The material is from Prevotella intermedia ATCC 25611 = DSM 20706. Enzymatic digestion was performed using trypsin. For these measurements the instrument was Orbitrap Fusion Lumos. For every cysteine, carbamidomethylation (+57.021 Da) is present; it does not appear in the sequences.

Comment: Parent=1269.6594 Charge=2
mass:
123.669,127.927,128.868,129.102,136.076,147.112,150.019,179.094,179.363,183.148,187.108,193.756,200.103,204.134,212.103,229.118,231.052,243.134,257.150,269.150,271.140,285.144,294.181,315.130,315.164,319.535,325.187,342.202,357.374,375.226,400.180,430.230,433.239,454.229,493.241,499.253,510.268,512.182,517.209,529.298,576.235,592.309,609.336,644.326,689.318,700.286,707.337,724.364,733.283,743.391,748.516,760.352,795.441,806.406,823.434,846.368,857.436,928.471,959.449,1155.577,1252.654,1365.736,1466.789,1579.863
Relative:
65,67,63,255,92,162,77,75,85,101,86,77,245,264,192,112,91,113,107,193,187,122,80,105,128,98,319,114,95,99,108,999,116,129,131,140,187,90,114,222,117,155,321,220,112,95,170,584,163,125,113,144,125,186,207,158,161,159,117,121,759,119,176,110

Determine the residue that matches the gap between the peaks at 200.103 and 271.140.
The distance between the peaks is 71.037, which fits the residue mass of alanine (A), 71.037.

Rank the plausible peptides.
#1 AQADMTDLLLTIPNIANVDVPEGK | 0.99

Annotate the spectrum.
147.112 y1, 204.134 y2, 430.230 y4, 529.298 y5, 644.326 y6, 743.391 y7, 857.436 y8, 928.471 y9, 1252.654 y12, 1365.736 y13, 1466.789 y14, 1579.863 y15, 200.103 b2, 271.140 b3, 517.209 b5, 733.283 b7, 846.368 b8, 959.449 b9, 129.102 y1-H2O, 187.108 y2-NH3, 315.164 y3-H2O, 1155.577 b11-H2O, 212.103 internal PN, 229.118 internal DL, 315.130 internal QAD, 325.187 internal IPN, 342.202 internal DLL, 400.180 internal ANVD, 510.268 internal PNIAN, 609.336 internal PNIANV

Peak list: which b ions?
b2, b3, b5, b7, b8 and b9.